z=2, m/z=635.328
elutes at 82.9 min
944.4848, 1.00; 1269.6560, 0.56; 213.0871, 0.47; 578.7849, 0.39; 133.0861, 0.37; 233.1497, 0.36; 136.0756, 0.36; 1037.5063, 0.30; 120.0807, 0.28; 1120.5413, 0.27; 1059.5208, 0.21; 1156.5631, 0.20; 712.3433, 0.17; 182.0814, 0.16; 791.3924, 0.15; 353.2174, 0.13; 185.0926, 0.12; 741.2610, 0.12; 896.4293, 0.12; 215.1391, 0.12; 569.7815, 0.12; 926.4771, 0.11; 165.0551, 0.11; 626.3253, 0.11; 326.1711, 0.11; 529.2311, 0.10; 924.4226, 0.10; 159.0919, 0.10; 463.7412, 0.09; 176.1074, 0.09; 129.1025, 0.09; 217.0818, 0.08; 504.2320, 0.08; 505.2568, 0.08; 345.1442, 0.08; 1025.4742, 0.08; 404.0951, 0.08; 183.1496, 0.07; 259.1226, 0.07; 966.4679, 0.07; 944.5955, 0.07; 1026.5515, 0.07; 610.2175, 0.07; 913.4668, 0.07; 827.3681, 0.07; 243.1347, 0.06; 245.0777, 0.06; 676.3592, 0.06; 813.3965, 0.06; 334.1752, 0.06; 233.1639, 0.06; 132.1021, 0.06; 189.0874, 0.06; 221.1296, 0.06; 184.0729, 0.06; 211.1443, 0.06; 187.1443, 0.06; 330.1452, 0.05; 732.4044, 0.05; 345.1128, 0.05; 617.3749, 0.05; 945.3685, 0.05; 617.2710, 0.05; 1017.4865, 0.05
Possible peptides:
- IPDPDKNWATL (prob. 0.99)
Elemental formula: C58H88N14O18
Theoretical neutral mass: 1268.6401 Da
Bonds covered: 7 of 10
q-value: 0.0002
Protein's organism: Homo sapiens
Measured neutral mass: 1268.641 Da
Order not fixed by the main ion series: P4-D5, K6-W8
Peak labels: {"y1": 132.1021, "W immonium": 159.0919, "a2": 183.1496, "internal PD-CO": 185.0926, "b2": 211.1443, "internal PD": 213.0871, "y2-H2O": 215.1391, "y2": 233.1497, "b3": 326.1711, "y8-H2O++": 463.7412, "b10++": 569.7815, "y10++": 578.7849, "prec-H2O++": 626.3253, "internal PDKNWA": 712.3433, "y6": 732.4044, "y8-H2O": 926.4771, "y8": 944.4848, "b8": 966.4679, "b9": 1037.5063, "y9": 1059.5208, "b10-H2O": 1120.5413, "y10": 1156.5631, "prec": 1269.6560}

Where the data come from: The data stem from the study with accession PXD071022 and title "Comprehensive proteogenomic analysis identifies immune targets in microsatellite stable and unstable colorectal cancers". Source species: Homo sapiens. Sample details: material: primary tumor tissue (rectum); clinical group: rectum adenocarcinoma; extract: HLA class I peptides (W6/32 immunoprecipitation). Was there a digestion step? No, the peptides were measured without protease treatment. Acquisition instrument: Orbitrap Ascend.